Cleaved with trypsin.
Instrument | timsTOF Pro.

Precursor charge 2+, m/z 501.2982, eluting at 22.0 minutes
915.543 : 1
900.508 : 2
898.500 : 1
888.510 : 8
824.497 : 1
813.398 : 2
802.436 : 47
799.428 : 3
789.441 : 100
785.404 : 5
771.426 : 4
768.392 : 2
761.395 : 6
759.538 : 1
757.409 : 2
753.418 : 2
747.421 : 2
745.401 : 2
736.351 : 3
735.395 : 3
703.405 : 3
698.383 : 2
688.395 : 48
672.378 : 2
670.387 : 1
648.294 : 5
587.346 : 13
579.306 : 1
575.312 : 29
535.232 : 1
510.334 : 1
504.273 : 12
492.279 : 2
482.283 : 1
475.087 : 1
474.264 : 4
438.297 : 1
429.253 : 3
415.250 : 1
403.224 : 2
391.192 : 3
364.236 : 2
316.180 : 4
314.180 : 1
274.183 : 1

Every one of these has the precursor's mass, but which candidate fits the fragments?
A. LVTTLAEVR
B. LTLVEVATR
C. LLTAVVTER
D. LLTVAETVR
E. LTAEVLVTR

A, peptide LVTTLAEVR.

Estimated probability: 99%
Labelled peaks:
m/z 789.441: y7
m/z 688.395: y6
m/z 587.346: y5
m/z 888.510: y8
m/z 771.426: y7-H2O
m/z 474.264: y4
m/z 403.224: y3
m/z 670.387: y6-H2O
m/z 415.250: b4
m/z 274.183: y2